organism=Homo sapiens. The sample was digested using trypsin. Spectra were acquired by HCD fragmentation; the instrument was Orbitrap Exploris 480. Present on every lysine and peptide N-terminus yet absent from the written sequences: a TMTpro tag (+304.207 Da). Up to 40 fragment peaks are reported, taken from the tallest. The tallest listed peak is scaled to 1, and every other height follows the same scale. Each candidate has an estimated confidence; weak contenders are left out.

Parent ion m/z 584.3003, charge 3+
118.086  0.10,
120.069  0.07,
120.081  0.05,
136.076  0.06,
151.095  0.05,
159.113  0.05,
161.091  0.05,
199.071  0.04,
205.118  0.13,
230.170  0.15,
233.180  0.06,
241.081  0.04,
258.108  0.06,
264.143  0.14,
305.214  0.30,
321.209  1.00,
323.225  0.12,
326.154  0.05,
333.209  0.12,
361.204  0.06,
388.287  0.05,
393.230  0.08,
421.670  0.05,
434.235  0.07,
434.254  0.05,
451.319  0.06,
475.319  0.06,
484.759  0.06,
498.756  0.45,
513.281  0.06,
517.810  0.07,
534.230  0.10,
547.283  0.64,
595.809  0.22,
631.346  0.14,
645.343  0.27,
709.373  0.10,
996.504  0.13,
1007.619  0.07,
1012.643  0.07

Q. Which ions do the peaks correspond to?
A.
118.086,y1 +V
205.118,y2 +S
434.235,b5(2+)
996.504,b6 +E
498.756,b6(2+)
547.283,b7(2+) +P
595.809,b8(2+) +P
645.343,b9(2+) +V
709.373,b10(2+) +Q
136.076,Imm-Y
305.214,intact tag

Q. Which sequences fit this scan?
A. {"RADGYEPPVQESV": "99%"}

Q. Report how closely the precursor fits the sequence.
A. The calculated value is m/z 584.3025, and the resulting error is -3.8 ppm.

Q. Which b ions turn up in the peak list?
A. b5, b6, b7, b8, b9 and b10.

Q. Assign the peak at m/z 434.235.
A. Peak m/z 434.235 -> b5(2+): the first 5 residues (RADGY), charge 2+.

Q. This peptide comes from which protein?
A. Small ribosomal subunit protein eS1 (RPS3A, P61247), residues 252 to 264.